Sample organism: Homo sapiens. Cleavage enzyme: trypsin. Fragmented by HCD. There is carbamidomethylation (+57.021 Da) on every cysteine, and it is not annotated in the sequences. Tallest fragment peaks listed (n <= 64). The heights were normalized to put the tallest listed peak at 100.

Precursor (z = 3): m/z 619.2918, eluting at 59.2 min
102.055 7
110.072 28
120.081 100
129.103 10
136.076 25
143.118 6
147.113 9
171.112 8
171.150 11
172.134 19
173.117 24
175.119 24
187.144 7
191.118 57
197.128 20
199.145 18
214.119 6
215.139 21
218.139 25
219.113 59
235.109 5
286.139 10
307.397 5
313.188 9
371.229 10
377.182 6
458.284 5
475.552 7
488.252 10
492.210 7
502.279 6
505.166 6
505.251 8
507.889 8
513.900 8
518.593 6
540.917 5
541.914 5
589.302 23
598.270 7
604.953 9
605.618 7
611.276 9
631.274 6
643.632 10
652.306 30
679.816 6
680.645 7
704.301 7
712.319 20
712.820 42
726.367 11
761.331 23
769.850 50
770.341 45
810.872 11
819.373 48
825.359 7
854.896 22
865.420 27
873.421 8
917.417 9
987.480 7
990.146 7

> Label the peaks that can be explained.
120.081 [imm(F)], 219.113 [b2], 191.118 [a2], 769.850 [y13²⁺], 819.373 [y14²⁺], 712.820 [y12²⁺], 110.072 [imm(H)], 175.119 [y1], 589.302 [y5], 761.331 [y13-NH3²⁺], 854.896 [y15²⁺], 810.872 [y14-NH3²⁺], 726.367 [y6], 488.252 [y4], 611.276 [y10-NH3²⁺], 171.112 [internal AV], 873.421 [y7], 704.301 [y12-NH3²⁺], 102.055 [imm(E)], 987.480 [y8], 492.210 [b9²⁺], 214.119 [internal VN], 143.118 [internal AV-CO]

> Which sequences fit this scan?
FAVNGENHNFHTANQR, probability 99%